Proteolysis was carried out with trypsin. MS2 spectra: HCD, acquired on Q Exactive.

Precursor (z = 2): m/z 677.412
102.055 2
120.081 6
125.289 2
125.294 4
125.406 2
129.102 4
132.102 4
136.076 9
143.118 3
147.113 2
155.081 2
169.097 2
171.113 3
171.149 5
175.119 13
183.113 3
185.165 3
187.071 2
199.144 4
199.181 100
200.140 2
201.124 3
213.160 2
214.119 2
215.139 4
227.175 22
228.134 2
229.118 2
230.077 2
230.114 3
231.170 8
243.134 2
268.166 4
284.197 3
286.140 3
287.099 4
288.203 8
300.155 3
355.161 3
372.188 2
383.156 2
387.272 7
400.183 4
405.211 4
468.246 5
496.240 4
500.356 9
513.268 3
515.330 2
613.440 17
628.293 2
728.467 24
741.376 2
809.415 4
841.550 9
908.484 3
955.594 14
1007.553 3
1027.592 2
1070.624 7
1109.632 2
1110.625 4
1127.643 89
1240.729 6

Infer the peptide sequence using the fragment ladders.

In neutral form, the 2+ precursor at m/z 677.412 has a mass of 1352.809 Da.

y ions in order from the C-terminus, measured from water plus a proton (19.018):
y1 175.119: +156.101 = R
y2 288.203: +113.084 = L/I
y3 387.272: +99.069 = V
y4 500.356: +113.084 = L/I
y5 613.440: +113.084 = L/I
y6 728.467: +115.027 = D
y7 841.550: +113.083 = L/I
y8 955.594: +114.044 = N
y9 1070.624: +115.030 = D
y10 1127.643: +57.019 = G
y11 1240.729: +113.086 = L/I
From: last y ion; to: whole peptide (MH+); difference: 113.09 = L/I

b ladder, starting at 1.007 for a proton, read from the N-terminus:
b2 227.175: +226.168 = a gap consistent with L/I + L/I
b3 284.197: +57.022 = G
b5 513.268: +229.071 = a gap consistent with D + N
b7 741.376: +228.108 = a gap consistent with D + L/I, or E + V, or M + P

The peptide assignment is IIGDNLDILVLR, for which the calculated mass is 1352.803 Da. The masses do not tell L from I, so that choice is not read from the ladders.

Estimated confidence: 0.99
Fragment annotation: y1 175.119, y2 288.203, y3 387.272, y4 500.356, y5 613.440, y6 728.467, y7 841.550, y8 955.594, y9 1070.624, y10 1127.643, y11 1240.729, b2 227.175, b3 284.197, b5 513.268, b7 741.376, y10-H2O 1109.632, y10-NH3 1110.625, b5-NH3 496.240, a2 199.181, int(IG-CO) 143.118, int(IG) 171.113, int(LV-CO) 185.165, int(NL-CO) 200.140, int(LD-CO) 201.124, int(LV) 213.160, int(NL) 228.134, int(LD) 229.118, int(DN) 230.077, int(IGD) 286.140, int(GDN) 287.099, int(IGDN) 400.183